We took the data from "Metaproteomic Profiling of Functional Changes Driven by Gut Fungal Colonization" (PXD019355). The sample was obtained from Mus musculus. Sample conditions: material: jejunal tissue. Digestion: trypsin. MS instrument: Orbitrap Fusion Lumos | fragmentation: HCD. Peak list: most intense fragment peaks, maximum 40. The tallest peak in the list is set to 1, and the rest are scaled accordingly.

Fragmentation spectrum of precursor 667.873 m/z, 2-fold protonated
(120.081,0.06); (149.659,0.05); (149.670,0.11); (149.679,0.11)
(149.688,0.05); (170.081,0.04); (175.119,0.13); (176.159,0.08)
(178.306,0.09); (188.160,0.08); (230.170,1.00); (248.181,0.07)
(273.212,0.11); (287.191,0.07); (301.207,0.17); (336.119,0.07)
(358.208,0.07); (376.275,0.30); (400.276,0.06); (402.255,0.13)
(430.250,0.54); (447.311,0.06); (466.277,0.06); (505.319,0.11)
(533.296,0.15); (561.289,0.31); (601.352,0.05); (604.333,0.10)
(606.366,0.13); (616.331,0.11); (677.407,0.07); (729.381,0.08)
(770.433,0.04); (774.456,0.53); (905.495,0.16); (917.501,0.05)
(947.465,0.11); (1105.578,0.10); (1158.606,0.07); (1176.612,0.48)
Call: [+229.1629]-AEMPATEK[+229.1629] (prob. 0.99)
Formula: C52[13C]8H101N11[15N]2O18S | Calculated monoisotopic mass: 1333.7317 Da | Matched intensity: 62% | Bond coverage: 7 of 7 | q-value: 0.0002 | Source protein: Filamin-A (Flna, Q8BTM8) | Location: 26-33 | Organism: Mus musculus | Measured neutral mass: 1333.731 Da | Cleavage: one end was not made by the enzyme
Interpreted peaks:
230.170 intact tag
273.212 a1
301.207 b1
376.275 y1
402.255 a2
430.250 b2
505.319 y2
533.296 a3
561.289 b3
606.366 y3
677.407 y4
729.381 b5
774.456 y5
905.495 y6